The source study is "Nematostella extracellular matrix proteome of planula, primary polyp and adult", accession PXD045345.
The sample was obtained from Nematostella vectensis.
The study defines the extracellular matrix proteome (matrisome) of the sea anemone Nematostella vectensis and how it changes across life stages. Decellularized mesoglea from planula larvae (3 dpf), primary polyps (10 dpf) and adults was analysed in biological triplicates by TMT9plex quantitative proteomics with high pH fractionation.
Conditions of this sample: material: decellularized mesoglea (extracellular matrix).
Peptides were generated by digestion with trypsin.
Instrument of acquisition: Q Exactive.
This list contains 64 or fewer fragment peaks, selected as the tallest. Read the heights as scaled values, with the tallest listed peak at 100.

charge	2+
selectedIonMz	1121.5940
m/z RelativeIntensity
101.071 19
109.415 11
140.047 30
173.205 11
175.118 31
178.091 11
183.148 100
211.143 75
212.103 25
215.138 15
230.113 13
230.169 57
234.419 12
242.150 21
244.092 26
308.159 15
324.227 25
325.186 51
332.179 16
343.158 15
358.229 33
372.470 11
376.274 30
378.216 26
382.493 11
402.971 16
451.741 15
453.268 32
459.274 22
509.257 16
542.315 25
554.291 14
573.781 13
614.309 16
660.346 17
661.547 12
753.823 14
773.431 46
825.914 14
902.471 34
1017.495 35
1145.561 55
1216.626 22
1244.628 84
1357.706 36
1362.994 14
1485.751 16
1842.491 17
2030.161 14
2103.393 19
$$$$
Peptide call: (+229.16)-QTGGSLEDQVIQTNPILEA
Estimated confidence: 99%
Mods: a TMT 6/10/11-plex tag on the N-terminus; Elemental formula: C93[13C]4H161N24[15N]O35; Calculated monoisotopic mass: 2241.1691 Da; Precursor mass error: +1.9 ppm; Matched intensity: 49%; Bonds covered: 12 of 18; Termini: one end was not made by the enzyme
Assigned peaks: 1244.628 (b10); 230.169 (tag ion); 1145.561 (b9); 325.186 (NPI internal); 773.431 (b6); 1357.706 (b11); 1017.495 (b8); 902.471 (b7); 358.229 (b1); 453.268 (PILE internal); 324.227 (PIL internal); 542.315 (y5); 459.274 (b2); 1216.626 (a10); 101.071 (imm Q); 660.346 (b5); 1485.751 (b12); 332.179 (y3); 343.158 (DQV internal)